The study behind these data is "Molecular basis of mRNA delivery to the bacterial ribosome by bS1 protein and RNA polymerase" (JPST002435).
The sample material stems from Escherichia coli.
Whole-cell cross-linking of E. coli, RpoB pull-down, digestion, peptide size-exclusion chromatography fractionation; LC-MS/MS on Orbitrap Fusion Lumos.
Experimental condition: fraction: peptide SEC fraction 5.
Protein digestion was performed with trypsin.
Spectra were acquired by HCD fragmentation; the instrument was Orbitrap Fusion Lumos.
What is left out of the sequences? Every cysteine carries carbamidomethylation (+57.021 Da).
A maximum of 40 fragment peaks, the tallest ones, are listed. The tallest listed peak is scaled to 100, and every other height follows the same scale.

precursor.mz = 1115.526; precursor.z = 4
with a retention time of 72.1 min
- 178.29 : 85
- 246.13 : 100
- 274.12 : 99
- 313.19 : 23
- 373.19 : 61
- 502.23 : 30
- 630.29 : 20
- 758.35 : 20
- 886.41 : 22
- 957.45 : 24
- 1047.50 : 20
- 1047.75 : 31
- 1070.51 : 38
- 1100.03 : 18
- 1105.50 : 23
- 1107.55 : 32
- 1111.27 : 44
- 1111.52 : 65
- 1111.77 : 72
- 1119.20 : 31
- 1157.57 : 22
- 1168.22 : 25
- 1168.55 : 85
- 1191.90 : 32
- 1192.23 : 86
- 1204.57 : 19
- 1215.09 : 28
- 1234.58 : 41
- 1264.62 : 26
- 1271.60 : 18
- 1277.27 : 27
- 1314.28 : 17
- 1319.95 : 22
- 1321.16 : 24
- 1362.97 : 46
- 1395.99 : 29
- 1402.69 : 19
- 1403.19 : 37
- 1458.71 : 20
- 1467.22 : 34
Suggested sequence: CIVEQQQAFFEQGEEYMKPMVLADIAQAVEM(+15.99)HESTISR (0.85) or another sequence or form (0.15)
Mods: oxidation on M31 | Molecular formula: C192H300N50O64S4 | Bond coverage: 11 of 37 | Measured neutral mass: 4458.075 Da | Order not fixed by the main ion series: C1-I2, F10-K18, P19-A28, E30-R38
Assignments: 1105.50 = y9, 1204.57 = y10, 1107.55 = y20++, 1119.20 = y29+++, 1168.22 = y30+++, 1191.90 = y31+++, 1234.58 = y32+++, 1277.27 = y33+++, 1319.95 = y34+++, 1362.97 = y35+++, 1395.99 = y36+++, 274.12 = b2, 373.19 = b3, 502.23 = b4, 630.29 = b5, 758.35 = b6, 886.41 = b7, 957.45 = b8, 246.13 = a2, 1111.27 = p-NH3++++, 313.19 = IAQ internal, 1111.52 = p-NH3++++ M+1, 1111.77 = p-NH3++++ M+2, 1168.55 = y30+++ M+1, 1192.23 = y31+++ M+1